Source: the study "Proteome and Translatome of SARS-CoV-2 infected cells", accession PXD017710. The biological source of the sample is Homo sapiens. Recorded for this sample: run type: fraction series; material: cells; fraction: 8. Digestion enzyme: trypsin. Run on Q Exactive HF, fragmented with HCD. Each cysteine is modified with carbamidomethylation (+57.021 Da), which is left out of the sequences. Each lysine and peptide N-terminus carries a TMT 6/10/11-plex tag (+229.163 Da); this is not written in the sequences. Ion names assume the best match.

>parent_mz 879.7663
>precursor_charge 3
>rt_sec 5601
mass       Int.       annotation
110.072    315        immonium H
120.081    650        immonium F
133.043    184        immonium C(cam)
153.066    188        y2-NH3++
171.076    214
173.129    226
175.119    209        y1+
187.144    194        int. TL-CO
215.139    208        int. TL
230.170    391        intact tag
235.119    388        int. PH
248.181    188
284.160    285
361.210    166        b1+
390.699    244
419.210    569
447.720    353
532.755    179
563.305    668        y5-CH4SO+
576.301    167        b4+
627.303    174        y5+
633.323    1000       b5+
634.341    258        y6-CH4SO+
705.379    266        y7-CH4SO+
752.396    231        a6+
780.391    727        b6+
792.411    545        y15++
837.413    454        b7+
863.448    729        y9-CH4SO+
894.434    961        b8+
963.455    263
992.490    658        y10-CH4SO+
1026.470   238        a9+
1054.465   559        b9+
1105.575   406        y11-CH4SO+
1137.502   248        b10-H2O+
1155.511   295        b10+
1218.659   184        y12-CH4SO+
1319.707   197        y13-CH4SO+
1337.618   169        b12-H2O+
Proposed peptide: MTGGGFGGCTVTLLEASAAPHAM[+15.9949]R - 90%
PTMs: oxidation on M23 | Calculated mass: 2636.2712 Da | Cleavages seen: 10 of 23 | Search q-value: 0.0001 | Source protein: Galactokinase (GALK1, P51570) | Taxon: Homo sapiens